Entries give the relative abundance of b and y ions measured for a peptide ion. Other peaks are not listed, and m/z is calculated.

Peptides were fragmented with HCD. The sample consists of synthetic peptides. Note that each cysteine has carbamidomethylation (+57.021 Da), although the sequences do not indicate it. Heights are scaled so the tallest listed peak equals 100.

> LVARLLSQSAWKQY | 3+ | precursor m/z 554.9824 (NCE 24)
1353.800 | 1.21 "b12+"
1225.705 | 2.89 "b11+"
1110.558 | 0.48 "y9+"
1039.626 | 5.15 "b10+"
997.474 | 4.83 "y8+"
968.589 | 3.85 "b9+"
910.442 | 2.24 "y7+"
881.557 | 9.45 "b8+"
782.383 | 31.98 "y6+"
775.428 | 18.23 "y13++"
753.498 | 14.04 "b7+"
741.433 | 24.66 "b13++"
725.894 | 100.00 "y12++"
695.351 | 18.48 "y5+"
690.375 | 3.41 "y11++"
677.404 | 3.01 "b12++"
666.466 | 21.56 "b6+"
624.314 | 42.26 "y4+"
613.356 | 2.33 "b11++"
555.783 | 2.60 "y9++"
553.382 | 7.43 "b5+"
520.317 | 4.22 "b10++"
499.241 | 4.42 "y8++"
484.798 | 18.95 "b9++"
455.725 | 4.90 "y7++"
441.282 | 14.89 "b8++"
440.298 | 2.49 "b4+"
438.235 | 15.32 "y3+"
391.695 | 7.58 "y6++"
377.253 | 6.28 "b7++"
348.179 | 5.92 "y5++"
333.737 | 9.23 "b6++"
312.661 | 3.67 "y4++"
310.140 | 10.02 "y2+"
284.197 | 1.26 "b3+"
277.195 | 1.70 "b5++"
220.653 | 0.55 "b4++"
213.160 | 36.96 "b2+"
182.081 | 23.23 "y1+"

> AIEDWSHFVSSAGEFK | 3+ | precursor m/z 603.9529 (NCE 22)
1085.505 | 0.44 "b9+"
986.437 | 1.57 "b8+"
971.483 | 0.67 "y9+"
869.907 | 1.93 "y15++"
824.415 | 1.19 "y8+"
813.365 | 100.00 "y14++"
748.844 | 13.61 "y13++"
725.346 | 6.76 "y7+"
691.330 | 4.72 "y12++"
638.314 | 1.50 "y6+"
598.291 | 4.15 "y11++"
586.772 | 0.68 "b10++"
554.775 | 1.34 "y10++"
551.282 | 0.48 "y5+"
543.256 | 0.66 "b9++"
493.722 | 0.52 "b8++"
486.245 | 0.41 "y9++"
480.245 | 1.18 "y4+"
429.198 | 0.48 "b4+"
314.171 | 1.43 "b3+"
294.181 | 1.31 "y2+"
185.128 | 13.90 "b2+"
147.113 | 0.37 "y1+"

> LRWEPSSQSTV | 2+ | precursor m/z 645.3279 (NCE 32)
1071.522 | 18.82 "b9+"
984.490 | 66.75 "b8+"
856.431 | 38.89 "b7+"
769.399 | 45.39 "b6+"
705.341 | 14.23 "y7+"
585.314 | 100.00 "b4+"
385.203 | 14.03 "b6++"
306.166 | 9.74 "y3+"
270.192 | 13.35 "b2+"
219.134 | 34.62 "y2+"
118.086 | 16.22 "y1+"

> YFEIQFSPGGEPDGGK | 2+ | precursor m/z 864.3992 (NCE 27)
1564.728 | 0.40 "y15+"
1417.659 | 8.51 "y14+"
1288.617 | 17.30 "y13+"
1255.563 | 2.36 "b11+"
1175.533 | 31.30 "y12+"
1126.520 | 0.72 "b10+"
1047.474 | 58.69 "y11+"
1012.477 | 0.50 "b8+"
915.425 | 6.90 "b7+"
900.406 | 68.26 "y10+"
828.393 | 9.71 "b6+"
813.374 | 100.00 "y9+"
782.868 | 0.95 "y15++"
716.321 | 11.32 "y8+"
709.333 | 1.27 "y14++"
681.324 | 12.01 "b5+"
659.299 | 5.08 "y7+"
644.812 | 2.17 "y13++"
602.278 | 2.91 "y6+"
588.270 | 2.81 "y12++"
553.266 | 16.42 "b4+"
473.235 | 47.75 "y5+"
450.707 | 0.36 "y10++"
440.182 | 81.93 "b3+"
407.190 | 2.57 "y9++"
376.183 | 1.35 "y4+"
311.139 | 49.32 "b2+"
261.156 | 9.38 "y3+"
204.134 | 1.75 "y2+"
147.113 | 1.54 "y1+"

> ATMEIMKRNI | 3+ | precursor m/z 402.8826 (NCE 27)
903.508 | 29.27 "y7+"
774.465 | 41.06 "y6+"
661.381 | 43.24 "y5+"
568.302 | 57.96 "y9++"
530.341 | 22.05 "y4+"
517.778 | 82.32 "y8++"
452.258 | 37.84 "y7++"
402.246 | 100.00 "y3+"
387.736 | 20.50 "y6++"
331.194 | 5.35 "y5++"
173.092 | 14.99 "b2+"
132.102 | 37.04 "y1+"

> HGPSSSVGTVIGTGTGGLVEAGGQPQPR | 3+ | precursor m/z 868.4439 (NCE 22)
1793.903 | 1.35 "b20+"
1664.860 | 4.71 "b19+"
1581.798 | 3.52 "y17+"
1565.792 | 5.20 "b18+"
1452.708 | 5.68 "b17+"
1423.729 | 3.42 "y15+"
1395.686 | 3.35 "b16+"
1366.707 | 2.28 "y14+"
1338.665 | 4.21 "b15+"
1265.660 | 7.79 "y13+"
1237.617 | 4.31 "b14+"
1208.638 | 6.71 "y12+"
1180.596 | 9.41 "b13+"
1166.580 | 9.01 "b26++"
1151.617 | 3.79 "y11+"
1102.551 | 2.64 "b25++"
1079.548 | 7.50 "b12+"
1054.024 | 21.70 "b24++"
1038.533 | 38.57 "y10+"
1022.527 | 42.87 "b11+"
989.995 | 8.48 "b23++"
976.513 | 1.46 "y21++"
961.484 | 11.66 "b22++"
939.464 | 60.94 "y9+"
932.974 | 23.01 "b21++"
909.442 | 27.25 "b10+"
897.455 | 26.29 "b20++"
847.945 | 4.52 "y18++"
832.934 | 32.35 "b19++"
810.422 | 43.63 "y8+"
791.403 | 9.30 "y17++"
783.400 | 36.23 "b18++"
762.892 | 2.65 "y16++"
739.385 | 64.11 "y7+"
726.857 | 33.89 "b17++"
712.368 | 4.22 "y15++"
709.326 | 3.38 "b8+"
698.347 | 3.32 "b16++"
683.857 | 2.93 "y14++"
682.363 | 25.05 "y6+"
669.836 | 8.57 "b15++"
652.305 | 11.23 "b7+"
633.333 | 3.78 "y13++"
625.342 | 15.71 "y5+"
619.312 | 1.78 "b14++"
604.823 | 2.20 "y12++"
590.801 | 5.23 "b13++"
576.312 | 2.00 "y11++"
553.237 | 2.84 "b6+"
540.278 | 4.26 "b12++"
519.770 | 6.24 "y10++"
511.767 | 7.07 "b11++"
497.283 | 100.00 "y4+"
470.236 | 3.59 "y9++"
466.204 | 1.09 "b5+"
455.225 | 6.09 "b10++"
405.714 | 1.34 "y8++"
400.230 | 3.06 "y3+"
379.172 | 1.47 "b4+"
272.172 | 40.16 "y2+"
195.088 | 0.91 "b2+"
175.119 | 1.79 "y1+"

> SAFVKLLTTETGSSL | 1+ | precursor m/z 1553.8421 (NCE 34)
1191.662 | 2.94 "b11+"
1149.636 | 5.67 "y11+"
961.572 | 3.35 "b9+"
860.524 | 8.26 "b8+"
759.476 | 31.98 "b7+"
646.392 | 71.00 "b6+"
533.308 | 10.25 "b5+"
464.235 | 3.12 "y5+"
405.213 | 43.70 "b4+"
306.145 | 100.00 "b3+"
159.076 | 4.71 "b2+"

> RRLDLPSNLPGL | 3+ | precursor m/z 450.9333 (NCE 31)
1065.616 | 0.63 "b9+"
952.532 | 8.04 "b8+"
838.489 | 0.71 "b7+"
654.405 | 1.57 "b5+"
610.349 | 8.95 "b11++"
581.838 | 1.97 "b10++"
541.320 | 10.17 "b4+"
533.312 | 20.65 "b9++"
476.770 | 100.00 "b8++"
419.748 | 7.15 "b7++"
399.260 | 0.95 "y4+"
376.232 | 1.46 "b6++"
327.706 | 4.94 "b5++"
313.210 | 0.99 "b2+"
286.176 | 37.52 "y3+"
271.164 | 10.79 "b4++"
189.123 | 1.81 "y2+"
132.102 | 3.83 "y1+"

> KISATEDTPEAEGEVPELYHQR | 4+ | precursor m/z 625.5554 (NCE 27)
1041.548 | 12.10 "y8+"
943.473 | 24.05 "b9+"
942.479 | 63.23 "y7+"
846.420 | 62.55 "b8+"
827.894 | 36.30 "b16++"
827.397 | 69.78 "y14++"
779.368 | 25.63 "b15++"
778.871 | 19.82 "y13++"
745.373 | 26.81 "b7+"
714.349 | 25.76 "y12++"
678.831 | 31.32 "y11++"
614.309 | 60.45 "y10++"
603.300 | 22.92 "y4+"
551.934 | 100.00 "y14+++"
536.761 | 15.93 "b10++"
521.277 | 17.88 "y8++"
472.240 | 43.77 "b9++"
471.743 | 94.09 "y7++"
440.236 | 18.10 "y3+"
303.178 | 16.24 "y2+"
175.119 | 34.96 "y1+"